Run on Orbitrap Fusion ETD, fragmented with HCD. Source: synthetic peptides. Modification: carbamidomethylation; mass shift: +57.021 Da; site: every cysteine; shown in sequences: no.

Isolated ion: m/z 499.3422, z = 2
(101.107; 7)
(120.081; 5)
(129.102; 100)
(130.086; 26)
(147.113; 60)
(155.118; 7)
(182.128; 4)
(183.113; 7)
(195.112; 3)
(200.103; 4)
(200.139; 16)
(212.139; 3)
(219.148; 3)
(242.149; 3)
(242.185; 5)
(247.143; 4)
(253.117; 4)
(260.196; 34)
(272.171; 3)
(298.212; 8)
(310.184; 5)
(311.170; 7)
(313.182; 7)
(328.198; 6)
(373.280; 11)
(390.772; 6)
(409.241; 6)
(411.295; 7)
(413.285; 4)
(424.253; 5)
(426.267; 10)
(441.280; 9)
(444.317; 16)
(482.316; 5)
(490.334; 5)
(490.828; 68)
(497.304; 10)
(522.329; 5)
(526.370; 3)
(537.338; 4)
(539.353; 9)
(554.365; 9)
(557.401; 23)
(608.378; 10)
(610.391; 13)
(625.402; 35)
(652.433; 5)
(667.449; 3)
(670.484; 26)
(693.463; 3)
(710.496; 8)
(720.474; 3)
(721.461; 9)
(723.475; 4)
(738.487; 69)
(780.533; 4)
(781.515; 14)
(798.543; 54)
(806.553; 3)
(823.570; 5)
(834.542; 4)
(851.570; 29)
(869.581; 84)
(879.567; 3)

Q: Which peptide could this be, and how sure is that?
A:
* KAQILALLK (99%)

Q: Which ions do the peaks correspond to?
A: 101.107 (a1), 129.102 (y1-H2O), 130.086 (y1-NH3), 147.113 (y1), 182.128 (b2-H2O), 183.113 (b2-NH3), 200.103 (int AQ), 200.139 (b2), 212.139 (b4-H2O++), 242.149 (int QI), 242.185 (y2-H2O), 260.196 (y2), 298.212 (int ILA), 310.184 (b3-H2O), 311.170 (b3-NH3), 313.182 (int AQI), 328.198 (b3), 373.280 (y3), 411.295 (int ILAL), 413.285 (a4), 424.253 (b4-NH3), 426.267 (int AQIL), 441.280 (b4), 444.317 (y4), 490.334 (parent-H2O++), 490.828 (parent-NH3++), 526.370 (a5), 537.338 (b5-NH3), 554.365 (b5), 557.401 (y5), 608.378 (b6-NH3), 625.402 (b6), 670.484 (y6), 710.496 (a7), 720.474 (b7-H2O), 721.461 (b7-NH3), 738.487 (b7), 781.515 (y7-NH3), 798.543 (y7), 823.570 (a8), 834.542 (b8-NH3), 851.570 (b8), 869.581 (y8)

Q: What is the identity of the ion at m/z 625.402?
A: Assignment for m/z 625.402: b6, i.e. the first 6 residues (KAQILA), charge 1+.